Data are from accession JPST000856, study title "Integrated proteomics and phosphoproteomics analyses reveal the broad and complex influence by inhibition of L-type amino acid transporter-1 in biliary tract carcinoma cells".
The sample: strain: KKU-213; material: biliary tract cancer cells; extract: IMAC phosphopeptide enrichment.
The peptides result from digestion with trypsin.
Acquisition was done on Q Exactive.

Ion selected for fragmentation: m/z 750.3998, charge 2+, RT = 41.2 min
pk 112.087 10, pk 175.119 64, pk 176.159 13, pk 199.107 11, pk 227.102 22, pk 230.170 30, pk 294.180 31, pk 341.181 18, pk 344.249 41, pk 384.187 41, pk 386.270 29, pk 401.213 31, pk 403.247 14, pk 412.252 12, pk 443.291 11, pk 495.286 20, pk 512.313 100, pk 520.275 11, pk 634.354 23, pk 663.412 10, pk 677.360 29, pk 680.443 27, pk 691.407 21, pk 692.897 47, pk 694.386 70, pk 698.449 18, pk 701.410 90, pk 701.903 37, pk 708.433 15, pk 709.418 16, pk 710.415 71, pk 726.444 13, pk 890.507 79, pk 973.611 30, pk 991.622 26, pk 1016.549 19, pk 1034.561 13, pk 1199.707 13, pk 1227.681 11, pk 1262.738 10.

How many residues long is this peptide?
It has 11 residues.

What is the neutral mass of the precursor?
Applying (m/z − 1.00728) × 2 yields 1498.785 Da.

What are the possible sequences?
[TMT6plex]-RGS[Phospho]PVPPVPER
Estimated probability: 99%

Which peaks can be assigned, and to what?
immonium R-NH3 112.087, y1 175.119, int. PE-CO 199.107, int. PE 227.102, intact tag 230.170, int. PVP 294.180, y3-NH3 384.187, b1 386.270, y3 401.213, b6-H3PO4^2 403.247, b2 443.291, b3-H3PO4 512.313, int. PPVPE 520.275, y6-NH3 677.360, y6 694.386, precursor-H3PO4^2 701.410, b5-H3PO4 708.433, y8 890.507, y10-H3PO4 1016.549

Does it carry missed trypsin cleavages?
No cut occurred after R1, so the count is 1.

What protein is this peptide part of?
Protein FAM83H (FAM83H, Q6ZRV2), residues 912 to 922.